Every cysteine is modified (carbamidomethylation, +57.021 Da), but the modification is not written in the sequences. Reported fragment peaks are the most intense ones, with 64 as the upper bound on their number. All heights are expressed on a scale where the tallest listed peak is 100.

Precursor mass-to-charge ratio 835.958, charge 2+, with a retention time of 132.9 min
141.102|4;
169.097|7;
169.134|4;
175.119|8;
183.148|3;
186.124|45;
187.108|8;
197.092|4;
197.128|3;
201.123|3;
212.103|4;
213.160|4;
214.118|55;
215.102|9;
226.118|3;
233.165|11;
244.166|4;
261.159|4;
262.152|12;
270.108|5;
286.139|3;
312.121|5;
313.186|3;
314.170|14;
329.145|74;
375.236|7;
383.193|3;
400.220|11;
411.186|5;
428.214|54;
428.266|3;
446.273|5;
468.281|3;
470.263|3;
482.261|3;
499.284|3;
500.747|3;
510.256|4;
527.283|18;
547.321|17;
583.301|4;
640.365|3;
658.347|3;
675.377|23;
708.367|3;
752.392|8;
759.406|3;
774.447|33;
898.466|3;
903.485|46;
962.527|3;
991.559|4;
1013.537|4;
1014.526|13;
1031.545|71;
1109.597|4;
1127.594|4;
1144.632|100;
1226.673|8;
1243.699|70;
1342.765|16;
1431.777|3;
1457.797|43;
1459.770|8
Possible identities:
#1 NVDVVLQEVQTALSR, probability 0.99
Mods: none
Elemental formula: C71H123N21O25
Monoisotopic mass: 1669.8999 Da
Explained intensity: 88%
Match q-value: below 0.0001
Observed mass: 1669.901 Da
Order not fixed by the main ion series: N1-V2
Fragment ions: 175.12 = y1, 186.12 = a2, 187.11 = int VD-28, 197.09 = b2-17, 201.12 = int LS, 213.16 = int VL, 214.12 = b2, 215.10 = int VD, 262.15 = y2, 312.12 = b3-17, 314.17 = int VDV, 329.15 = b3, 375.24 = y3, 400.22 = a4, 411.19 = b4-17, 428.21 = b4, 428.27 = y4-18, 446.27 = y4, 470.26 = int VLQE, 499.28 = a5, 510.26 = b5-17, 527.28 = b5, 547.32 = y5, 640.37 = b6, 658.35 = y6-17, 675.38 = y6, 774.45 = y7, 903.49 = y8, 1013.54 = y9-18, 1014.53 = y9-17, 1031.55 = y9, 1127.59 = y10-17, 1144.63 = y10, 1226.67 = y11-17, 1243.70 = y11, 1342.77 = y12, 1457.80 = y13

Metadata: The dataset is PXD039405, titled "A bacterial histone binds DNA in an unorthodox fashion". Sample conditions: organism: Bdellovibrio bacteriovorus; material: cells; extract: whole cell extract; method: Q Exactive, HCD, 120 min gradient. Protein digestion was performed with trypsin. Fragmentation type: HCD.